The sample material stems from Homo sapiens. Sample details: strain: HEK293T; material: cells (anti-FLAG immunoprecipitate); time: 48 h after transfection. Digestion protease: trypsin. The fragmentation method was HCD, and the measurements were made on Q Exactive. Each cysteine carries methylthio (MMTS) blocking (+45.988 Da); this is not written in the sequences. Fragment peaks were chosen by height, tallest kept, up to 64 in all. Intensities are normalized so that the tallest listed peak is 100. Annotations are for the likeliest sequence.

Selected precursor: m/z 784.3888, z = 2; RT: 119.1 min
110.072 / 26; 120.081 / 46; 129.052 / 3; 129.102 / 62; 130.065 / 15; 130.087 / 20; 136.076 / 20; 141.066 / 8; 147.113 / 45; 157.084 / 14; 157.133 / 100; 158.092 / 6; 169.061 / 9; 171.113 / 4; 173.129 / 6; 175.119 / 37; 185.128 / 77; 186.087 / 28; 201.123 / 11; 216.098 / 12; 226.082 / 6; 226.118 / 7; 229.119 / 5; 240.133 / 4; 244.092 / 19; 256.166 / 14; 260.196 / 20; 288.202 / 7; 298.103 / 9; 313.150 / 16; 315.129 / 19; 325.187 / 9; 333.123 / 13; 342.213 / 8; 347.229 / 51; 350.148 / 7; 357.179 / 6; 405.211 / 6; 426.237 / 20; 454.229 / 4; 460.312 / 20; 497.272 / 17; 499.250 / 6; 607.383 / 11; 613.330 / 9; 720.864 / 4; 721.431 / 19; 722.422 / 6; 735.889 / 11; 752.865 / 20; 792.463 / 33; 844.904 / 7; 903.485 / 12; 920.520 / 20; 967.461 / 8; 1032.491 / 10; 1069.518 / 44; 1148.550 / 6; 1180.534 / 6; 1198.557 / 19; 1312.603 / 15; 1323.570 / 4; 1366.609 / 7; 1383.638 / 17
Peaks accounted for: 120.081: F immonium; 129.102: y1-H2O; 130.087: y1-NH3; 147.113: y1; 157.133: a2; 158.092: int(AN-CO); 173.129: int(IS-CO); 185.128: b2; 186.087: int(AN); 201.123: int(IS); 216.098: int(NE-CO); 226.082: int(NE-H2O); 244.092: int(NE); 256.166: b3; 260.196: y2; 315.129: int(ANE); 347.229: y3; 460.312: y4; 499.250: b5; 607.383: y5; 721.431: y6; 792.463: y7; 903.485: y8-NH3; 920.520: y8; 1069.518: y9; 1198.557: y10; 1312.603: y11; 1366.609: y12-NH3; 1383.638: y12
Match: AIANECQANFISIK
Certainty: fairly high, 90%
Mods: only the fixed ones | Formula: C67H110N18O21S2 | Precursor error: +6.1 ppm | Cleavages seen: 12 of 13 | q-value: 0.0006 | From protein: Transitional endoplasmic reticulum ATPase (VCP, P55072) | Protein positions: 530-543 | Taxon: Homo sapiens | Residues the ladder does not order: A1-I2